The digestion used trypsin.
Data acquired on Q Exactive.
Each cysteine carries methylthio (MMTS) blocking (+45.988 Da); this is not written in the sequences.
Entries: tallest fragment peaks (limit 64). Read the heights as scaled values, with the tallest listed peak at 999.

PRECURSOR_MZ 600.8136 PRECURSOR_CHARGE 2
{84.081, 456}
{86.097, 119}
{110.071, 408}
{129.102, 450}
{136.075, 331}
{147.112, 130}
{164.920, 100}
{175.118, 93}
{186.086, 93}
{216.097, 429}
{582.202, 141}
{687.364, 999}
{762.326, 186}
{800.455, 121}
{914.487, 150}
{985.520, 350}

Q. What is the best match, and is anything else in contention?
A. TNANLPEGEKK
Certainty: confident, 99%

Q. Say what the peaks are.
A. immonium K-NH3 at 84.081, immonium L/I at 86.097, y1-H2O at 129.102, y1 at 147.112, int(NA) at 186.086, b2 at 216.097, y6 at 687.364, y7 at 800.455, y8 at 914.487, y9 at 985.520

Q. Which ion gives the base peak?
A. That's y6 at m/z 687.364, in other words the last 6 residues (PEGEKK), charge 1+.

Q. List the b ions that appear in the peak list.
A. b2.

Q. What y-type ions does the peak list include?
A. y1, y6, y7, y8 and y9.